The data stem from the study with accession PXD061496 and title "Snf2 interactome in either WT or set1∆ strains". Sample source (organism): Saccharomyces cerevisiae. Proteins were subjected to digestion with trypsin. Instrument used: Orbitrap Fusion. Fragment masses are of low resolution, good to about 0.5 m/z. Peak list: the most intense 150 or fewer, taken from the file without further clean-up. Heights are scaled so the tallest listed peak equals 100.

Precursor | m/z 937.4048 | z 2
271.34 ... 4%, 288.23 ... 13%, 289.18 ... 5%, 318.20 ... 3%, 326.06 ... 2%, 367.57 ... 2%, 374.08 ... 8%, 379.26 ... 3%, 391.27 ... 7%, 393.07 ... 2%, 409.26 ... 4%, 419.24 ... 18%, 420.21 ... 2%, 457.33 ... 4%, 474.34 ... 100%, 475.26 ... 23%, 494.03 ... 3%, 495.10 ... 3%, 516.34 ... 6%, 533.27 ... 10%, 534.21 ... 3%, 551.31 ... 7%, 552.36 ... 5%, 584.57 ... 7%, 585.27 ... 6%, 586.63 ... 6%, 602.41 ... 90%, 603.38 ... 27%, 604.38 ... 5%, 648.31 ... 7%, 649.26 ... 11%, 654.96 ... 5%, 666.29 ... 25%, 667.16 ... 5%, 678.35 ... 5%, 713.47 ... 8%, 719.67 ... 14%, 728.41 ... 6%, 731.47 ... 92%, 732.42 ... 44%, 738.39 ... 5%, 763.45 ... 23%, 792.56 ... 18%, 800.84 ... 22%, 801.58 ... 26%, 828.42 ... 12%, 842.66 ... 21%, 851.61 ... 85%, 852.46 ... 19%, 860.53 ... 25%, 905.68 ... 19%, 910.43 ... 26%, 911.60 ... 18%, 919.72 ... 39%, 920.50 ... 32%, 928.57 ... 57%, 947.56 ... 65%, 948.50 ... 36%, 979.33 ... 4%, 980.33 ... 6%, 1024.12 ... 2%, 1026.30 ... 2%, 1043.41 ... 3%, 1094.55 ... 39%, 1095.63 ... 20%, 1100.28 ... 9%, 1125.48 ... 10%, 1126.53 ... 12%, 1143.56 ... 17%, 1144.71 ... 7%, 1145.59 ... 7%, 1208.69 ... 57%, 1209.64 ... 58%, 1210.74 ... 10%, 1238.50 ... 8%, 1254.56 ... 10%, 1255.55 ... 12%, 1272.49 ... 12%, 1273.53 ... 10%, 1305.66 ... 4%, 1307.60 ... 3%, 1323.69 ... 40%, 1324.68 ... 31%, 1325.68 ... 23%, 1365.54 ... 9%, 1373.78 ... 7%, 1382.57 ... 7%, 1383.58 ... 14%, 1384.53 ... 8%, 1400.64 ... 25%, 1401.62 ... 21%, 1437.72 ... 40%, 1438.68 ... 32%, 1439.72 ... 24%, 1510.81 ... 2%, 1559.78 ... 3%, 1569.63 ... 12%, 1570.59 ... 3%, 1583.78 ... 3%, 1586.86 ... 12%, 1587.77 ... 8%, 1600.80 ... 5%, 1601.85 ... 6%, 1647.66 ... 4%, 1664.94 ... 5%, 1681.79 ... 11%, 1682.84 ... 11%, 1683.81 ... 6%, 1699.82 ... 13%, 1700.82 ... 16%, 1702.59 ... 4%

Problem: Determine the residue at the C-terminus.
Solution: Residue: arginine (R).

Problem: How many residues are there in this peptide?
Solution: Number of residues: 15.

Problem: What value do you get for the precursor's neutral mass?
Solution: Neutral mass = 2 × (m/z − 1.00728) = 1872.795 Da.

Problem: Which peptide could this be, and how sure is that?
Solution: TATYNDNM[+15.9949]SEEQWLR
Confidence: near certain

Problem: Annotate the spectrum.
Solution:
y3	474.34
y5	731.47
y4	602.41
y13++	851.61
y7	947.56
precursor-H2O++	928.57
y9	1208.69
y5 M+1	732.42
y10	1323.69
y11	1437.72
y8	1094.55
y7 M+1	948.50
y11 M+1	1438.68
y10 M+1	1324.68
y4 M+1	603.38
b8-NH3	910.43
y6	860.53
b12	1400.64
b6	666.29
y3 M+1	475.26
b7-NH3	763.45
y12++	800.84
b12 M+1	1401.62
y8 M+1	1095.63
b8-NH3 M+1	911.60
b4-H2O	419.24
b10	1143.56
b14 M+1	1700.82
y11++	719.67
b12-NH3	1383.58
b14	1699.82
y2	288.23
b11	1272.49
b10-NH3	1126.53
b13-NH3	1569.63
b11-NH3	1255.55
b14-H2O M+1	1682.84
b14-H2O	1681.79
b6-NH3	649.26
b11-H2O	1254.56
b10-H2O	1125.48
b5-H2O	533.27
b11 M+1	1273.53
y5-H2O	713.47
b12-NH3 M+1	1384.53
b10 M+1	1144.71
b6-H2O	648.31
b5	551.31
b12-H2O	1382.57
y12 M+1	1601.85
y12	1600.80
b6 M+1	667.16
y10-H2O	1305.66
y2-NH3	271.34
y3-NH3	457.33
a4	409.26
b13-NH3 M+1	1570.59
y12-NH3	1583.78
b4-H2O M+1	420.21

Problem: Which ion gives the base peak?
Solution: The ion y3 accounts for m/z 474.34: the last 3 residues (WLR), charge 1+.